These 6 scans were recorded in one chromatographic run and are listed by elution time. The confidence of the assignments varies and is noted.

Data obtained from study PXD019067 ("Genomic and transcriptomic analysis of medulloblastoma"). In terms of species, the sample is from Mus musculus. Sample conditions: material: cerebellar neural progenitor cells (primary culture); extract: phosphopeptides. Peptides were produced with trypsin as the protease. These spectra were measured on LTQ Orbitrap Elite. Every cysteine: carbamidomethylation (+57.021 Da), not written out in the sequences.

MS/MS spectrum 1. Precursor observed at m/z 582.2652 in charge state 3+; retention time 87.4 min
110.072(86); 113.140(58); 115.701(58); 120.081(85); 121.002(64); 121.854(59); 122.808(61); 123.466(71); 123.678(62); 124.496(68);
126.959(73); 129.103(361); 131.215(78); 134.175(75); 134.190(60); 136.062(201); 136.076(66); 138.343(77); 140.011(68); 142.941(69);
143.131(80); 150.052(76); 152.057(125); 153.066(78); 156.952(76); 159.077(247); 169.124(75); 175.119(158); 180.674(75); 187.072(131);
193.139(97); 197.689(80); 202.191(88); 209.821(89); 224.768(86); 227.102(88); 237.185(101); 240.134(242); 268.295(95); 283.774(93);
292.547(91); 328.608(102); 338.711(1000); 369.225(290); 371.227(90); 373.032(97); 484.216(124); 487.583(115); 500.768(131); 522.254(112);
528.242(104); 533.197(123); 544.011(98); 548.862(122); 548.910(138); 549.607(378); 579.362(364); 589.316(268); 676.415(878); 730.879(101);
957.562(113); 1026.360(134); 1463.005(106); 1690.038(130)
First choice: DAS[+79.9663]DVEDEKPPLPPR, 90%
Matched intensity: 42%
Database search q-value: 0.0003
Protein match: Phosphatidylinositol 3,4,5-trisphosphate 5-phosphatase 2 (Inppl1, Q6P549)
Neutral mass: 1743.774 Da
Identified fragments: 338.711 y6(2+) | 676.415 y6 | 549.607 p-H3PO4(3+) | 579.362 y5 | 369.225 y3 | 589.316 y10(2+) | 159.077 a2 | 175.119 y1 | 187.072 b2 | 730.879 y13-H3PO4(2+)

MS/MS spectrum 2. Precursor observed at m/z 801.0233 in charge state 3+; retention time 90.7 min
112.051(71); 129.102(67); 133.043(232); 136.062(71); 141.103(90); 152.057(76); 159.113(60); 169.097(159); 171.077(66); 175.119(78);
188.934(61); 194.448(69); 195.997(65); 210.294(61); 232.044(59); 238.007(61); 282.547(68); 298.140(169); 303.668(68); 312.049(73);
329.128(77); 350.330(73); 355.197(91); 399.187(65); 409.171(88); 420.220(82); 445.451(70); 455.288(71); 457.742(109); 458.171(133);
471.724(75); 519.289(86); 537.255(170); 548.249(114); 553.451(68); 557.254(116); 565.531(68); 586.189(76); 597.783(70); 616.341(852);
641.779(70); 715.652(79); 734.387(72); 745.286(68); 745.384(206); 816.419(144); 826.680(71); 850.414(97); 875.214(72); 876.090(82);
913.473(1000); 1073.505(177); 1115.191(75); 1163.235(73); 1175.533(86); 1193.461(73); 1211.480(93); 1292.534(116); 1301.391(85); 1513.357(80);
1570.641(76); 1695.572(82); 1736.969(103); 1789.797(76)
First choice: ESGPGS[+79.9663]PAHIESVCPAEPVSASR, 65%; ES[+79.9663]GPGSPAHIESVCPAEPVSASR, 15%; ESGPGSPAHIES[+79.9663]VCPAEPVSASR, 10%
Protein match: Histone-lysine N-methyltransferase 2A (Kmt2a, P55200)
Neutral mass: 2400.048 Da
Identified fragments, assuming the first: 913.473 y9 | 616.341 y6 | 133.043 immonium C(cam) | 745.384 y7 | 1073.505 y10 | 537.255 y10(2+) | 298.140 PAE internal | 816.419 y8 | 458.171 CPAE internal | 1211.480 b12-H2O | 355.197 PVSA internal | 519.289 y5 | 420.220 y4 | 175.119 y1 | 329.128 CPA internal

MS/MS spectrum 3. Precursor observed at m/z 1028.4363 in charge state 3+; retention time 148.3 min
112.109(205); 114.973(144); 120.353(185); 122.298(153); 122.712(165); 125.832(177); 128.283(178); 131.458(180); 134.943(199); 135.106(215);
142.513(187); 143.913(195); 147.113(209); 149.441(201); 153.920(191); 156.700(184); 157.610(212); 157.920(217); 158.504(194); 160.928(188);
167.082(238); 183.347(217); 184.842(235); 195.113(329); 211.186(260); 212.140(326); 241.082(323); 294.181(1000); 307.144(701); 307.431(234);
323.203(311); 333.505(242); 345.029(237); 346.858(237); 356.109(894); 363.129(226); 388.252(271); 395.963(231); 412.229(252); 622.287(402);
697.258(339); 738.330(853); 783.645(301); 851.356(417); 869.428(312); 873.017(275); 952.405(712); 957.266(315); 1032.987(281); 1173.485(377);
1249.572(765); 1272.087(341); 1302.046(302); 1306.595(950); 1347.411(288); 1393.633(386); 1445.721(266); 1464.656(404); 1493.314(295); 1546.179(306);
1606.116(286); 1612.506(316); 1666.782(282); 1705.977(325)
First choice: EEDAPPVPS[+79.9663]PTSCTAASGPSLTDNSDICK, 55%; EEDAPPVPSPTS[+79.9663]CTAASGPSLTDNSDICK, 20%; EEDAPPVPSPT[+79.9663]SCTAASGPSLTDNSDICK, 10%; other, 15%
Protein match: Eukaryotic translation initiation factor 4 gamma 3 (Eif4g3, Q80XI3)
Neutral mass: 3082.287 Da
Identified fragments, assuming the first: 294.181 PPV internal | 1306.595 y12 | 356.109 b3-H2O | 738.330 b7 | 1249.572 y11 | 952.405 y8 | 307.144 y2 | 851.356 y7 | 1464.656 y14 | 622.287 y5 | 1393.633 y13 | 1173.485 y22(2+) | 241.082 b2-H2O | 147.113 y1

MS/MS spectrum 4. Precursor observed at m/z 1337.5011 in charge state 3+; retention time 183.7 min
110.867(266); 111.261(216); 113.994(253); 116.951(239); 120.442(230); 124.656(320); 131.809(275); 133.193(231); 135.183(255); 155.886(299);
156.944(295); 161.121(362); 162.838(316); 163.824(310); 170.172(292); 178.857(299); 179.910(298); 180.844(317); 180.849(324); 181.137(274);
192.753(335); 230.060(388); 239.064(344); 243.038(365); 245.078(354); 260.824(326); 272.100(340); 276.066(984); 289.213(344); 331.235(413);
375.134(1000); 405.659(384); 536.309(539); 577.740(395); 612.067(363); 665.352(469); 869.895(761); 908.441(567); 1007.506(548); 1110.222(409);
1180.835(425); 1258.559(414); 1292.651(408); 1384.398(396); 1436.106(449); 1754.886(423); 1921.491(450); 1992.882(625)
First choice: CDVQEDS[+79.9663]EGS[+79.9663]ETDDNKDSTPFEDNEVQDEFLEK, 10%; CDVQEDS[+79.9663]EGSETDDNKDST[+79.9663]PFEDNEVQDEFLEK, 10%; CDVQEDSEGS[+79.9663]ETDDNKDST[+79.9663]PFEDNEVQDEFLEK, 5%; CDVQEDS[+79.9663]EGSETDDNKDS[+79.9663]TPFEDNEVQDEFLEK, 5%; other, 70%
Neutral mass: 4009.481 Da
Identified fragments, assuming the first: 375.134 b3 | 276.066 b2 | 869.895 y14(2+) | 908.441 y7 | 1007.506 y8 | 536.309 y4 | 665.352 y5

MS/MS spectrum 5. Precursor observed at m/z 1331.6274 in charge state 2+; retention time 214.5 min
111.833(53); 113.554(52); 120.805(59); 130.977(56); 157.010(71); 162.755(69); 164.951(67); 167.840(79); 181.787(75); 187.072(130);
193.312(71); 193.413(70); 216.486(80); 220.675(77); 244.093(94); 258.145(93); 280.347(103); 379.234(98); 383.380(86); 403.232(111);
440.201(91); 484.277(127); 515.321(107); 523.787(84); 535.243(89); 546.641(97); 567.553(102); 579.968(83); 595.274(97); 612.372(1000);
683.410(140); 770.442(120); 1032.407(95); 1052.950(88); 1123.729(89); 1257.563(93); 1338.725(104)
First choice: ELGEGEETELAS[+79.9663]PEDLLSAPPALSK, 55%; other, 45%
Neutral mass: 2661.240 Da
Identified fragments: 612.372 y6 | 683.410 y7 | 770.442 y8 | 515.321 y5 | 379.234 PPAL internal | 244.093 GEG internal

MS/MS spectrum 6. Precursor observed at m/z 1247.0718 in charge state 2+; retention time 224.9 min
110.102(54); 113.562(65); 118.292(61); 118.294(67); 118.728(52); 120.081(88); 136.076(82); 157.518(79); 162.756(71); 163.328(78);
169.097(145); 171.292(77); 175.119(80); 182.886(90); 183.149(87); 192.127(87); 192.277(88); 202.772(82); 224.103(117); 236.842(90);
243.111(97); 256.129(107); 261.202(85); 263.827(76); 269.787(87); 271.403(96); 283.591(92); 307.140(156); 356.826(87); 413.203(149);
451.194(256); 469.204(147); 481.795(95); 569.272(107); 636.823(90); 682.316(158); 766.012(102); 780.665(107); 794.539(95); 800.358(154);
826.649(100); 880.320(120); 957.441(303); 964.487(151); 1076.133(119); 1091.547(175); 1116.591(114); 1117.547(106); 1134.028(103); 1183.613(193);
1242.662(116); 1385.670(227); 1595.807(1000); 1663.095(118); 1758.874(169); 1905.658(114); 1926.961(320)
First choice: SGS[+79.9663]PGTPAYPLSDLLFQSYQER, 60%; S[+79.9663]GSPGTPAYPLSDLLFQSYQER, 25%
Protein match: Coiled-coil domain-containing protein 97 (Ccdc97, Q9DBT3)
Neutral mass: 2492.129 Da
Identified fragments, assuming the first: 1595.807 y13 | 1926.961 y16 | 957.441 y7 | 1385.670 y11 | 1183.613 y9 | 1091.547 y19(2+) | 1758.874 y14 | 682.316 y5 | 800.358 b9-H3PO4 | 413.203 PLSD internal | 469.204 b6-H3PO4 | 169.097 PA internal | 880.320 b9-H2O | 256.129 PGT internal | 120.081 immonium F | 136.076 immonium Y | 175.119 y1